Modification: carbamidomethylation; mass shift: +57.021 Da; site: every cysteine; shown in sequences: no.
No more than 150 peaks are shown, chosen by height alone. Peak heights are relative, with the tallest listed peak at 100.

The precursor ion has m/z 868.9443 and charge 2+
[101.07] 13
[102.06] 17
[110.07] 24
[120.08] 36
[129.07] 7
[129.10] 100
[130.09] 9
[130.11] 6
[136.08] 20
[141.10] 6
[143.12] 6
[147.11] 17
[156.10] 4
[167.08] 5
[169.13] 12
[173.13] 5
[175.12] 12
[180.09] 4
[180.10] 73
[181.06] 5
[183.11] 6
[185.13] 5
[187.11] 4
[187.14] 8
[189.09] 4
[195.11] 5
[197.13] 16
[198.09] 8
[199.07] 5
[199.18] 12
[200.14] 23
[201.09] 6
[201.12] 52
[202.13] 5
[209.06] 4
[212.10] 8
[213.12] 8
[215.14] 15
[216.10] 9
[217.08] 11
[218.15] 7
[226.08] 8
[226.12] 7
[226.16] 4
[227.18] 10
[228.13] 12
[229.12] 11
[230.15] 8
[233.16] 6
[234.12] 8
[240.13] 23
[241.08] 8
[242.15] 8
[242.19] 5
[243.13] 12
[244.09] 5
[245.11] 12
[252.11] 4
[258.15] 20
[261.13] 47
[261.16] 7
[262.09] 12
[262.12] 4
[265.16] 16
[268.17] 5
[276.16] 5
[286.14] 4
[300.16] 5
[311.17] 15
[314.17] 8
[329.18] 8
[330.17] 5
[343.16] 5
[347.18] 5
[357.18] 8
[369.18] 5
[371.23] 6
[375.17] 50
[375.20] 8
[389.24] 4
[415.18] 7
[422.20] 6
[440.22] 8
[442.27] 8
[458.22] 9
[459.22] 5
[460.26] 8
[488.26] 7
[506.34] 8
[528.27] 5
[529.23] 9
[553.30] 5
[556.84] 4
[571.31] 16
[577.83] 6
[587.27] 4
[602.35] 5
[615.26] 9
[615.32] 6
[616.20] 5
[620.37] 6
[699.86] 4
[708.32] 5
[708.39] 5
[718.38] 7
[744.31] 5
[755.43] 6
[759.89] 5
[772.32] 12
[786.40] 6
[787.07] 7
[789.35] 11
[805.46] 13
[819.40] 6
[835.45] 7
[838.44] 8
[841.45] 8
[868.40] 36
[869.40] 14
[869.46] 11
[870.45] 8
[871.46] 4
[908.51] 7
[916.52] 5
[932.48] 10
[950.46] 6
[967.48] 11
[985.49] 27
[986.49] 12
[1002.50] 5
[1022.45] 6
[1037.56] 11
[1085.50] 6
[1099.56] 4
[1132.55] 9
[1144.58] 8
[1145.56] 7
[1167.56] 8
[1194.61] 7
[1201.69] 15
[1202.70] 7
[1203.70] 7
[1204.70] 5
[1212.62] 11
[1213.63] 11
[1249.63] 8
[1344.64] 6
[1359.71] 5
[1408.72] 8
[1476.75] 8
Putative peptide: LM[Oxidation]NIDDAIEAEKIFV 99%
Molecular formula: C77H125N17O26S | Theoretical neutral mass: 1735.8702 Da | Backbone bonds with an ion: 7 of 14 | Residues the ladder does not order: L1-M2, D5-A7, E9-E11, K12-I13, F14-V15
Peaks accounted for: 265.16 [y2]; 506.34 [y4]; 835.45 [y7]; 1249.63 [y11]; 1476.75 [y13]; 261.13 [b2]; 375.17 [b3]; 488.26 [b4]; 789.35 [b7]; 197.13 [b2-CH4SO]; 311.17 [b3-CH4SO]; 772.32 [b7-NH3]; 838.44 [b8-CH4SO]; 967.48 [b9-CH4SO]; 1167.56 [b11-CH4SO]; 1408.72 [b13-CH4SO]; 347.18 [a3]; 460.26 [a4]; 102.06 [imm E]; 120.08 [imm F]

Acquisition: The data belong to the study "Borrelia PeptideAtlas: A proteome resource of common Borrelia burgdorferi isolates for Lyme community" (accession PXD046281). Source species: Borreliella burgdorferi. The sample: run type: fraction series; strain: B31-5A4; extract: total proteome, high pH reversed-phase fractionation; fraction: fraction 14.